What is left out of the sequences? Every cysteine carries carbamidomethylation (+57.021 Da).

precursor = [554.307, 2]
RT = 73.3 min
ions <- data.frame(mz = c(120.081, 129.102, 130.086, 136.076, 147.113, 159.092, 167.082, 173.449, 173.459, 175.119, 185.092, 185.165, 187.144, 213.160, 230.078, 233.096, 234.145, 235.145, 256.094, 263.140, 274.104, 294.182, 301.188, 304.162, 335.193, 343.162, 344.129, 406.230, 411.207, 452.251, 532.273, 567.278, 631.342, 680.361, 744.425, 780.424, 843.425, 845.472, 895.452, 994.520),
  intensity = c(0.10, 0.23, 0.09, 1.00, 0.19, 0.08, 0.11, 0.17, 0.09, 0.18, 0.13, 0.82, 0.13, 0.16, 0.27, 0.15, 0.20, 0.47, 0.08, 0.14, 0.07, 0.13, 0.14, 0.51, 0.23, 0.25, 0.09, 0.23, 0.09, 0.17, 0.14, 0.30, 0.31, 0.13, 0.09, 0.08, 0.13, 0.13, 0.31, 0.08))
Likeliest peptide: LVDNIFATSK (confident)
Chemical formula: C50H82N12O16 | Theoretical neutral mass: 1106.5972 Da | Matched intensity: 35% | Species: Fusobacterium nucleatum
Peak assignments: imm F (120.081), y1-H2O (129.102), y1-NH3 (130.086), y1 (147.113), a2 (185.165), b2 (213.160), y2 (234.145), y3 (335.193), int(DNI) (343.162), y4 (406.230), y7 (780.424), y8 (895.452), y9 (994.520)

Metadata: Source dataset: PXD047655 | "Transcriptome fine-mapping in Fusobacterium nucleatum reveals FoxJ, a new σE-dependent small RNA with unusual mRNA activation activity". The sample was taken from Fusobacterium nucleatum subsp. nucleatum ATCC 23726. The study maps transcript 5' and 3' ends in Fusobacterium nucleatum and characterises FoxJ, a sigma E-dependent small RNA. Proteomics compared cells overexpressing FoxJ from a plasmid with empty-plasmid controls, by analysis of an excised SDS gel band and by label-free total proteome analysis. Sample details: strain: ATCC 23726; material: cells; genome: NZ_CP028109.1. The peptides result from digestion with trypsin. Acquisition: HCD on Orbitrap Fusion.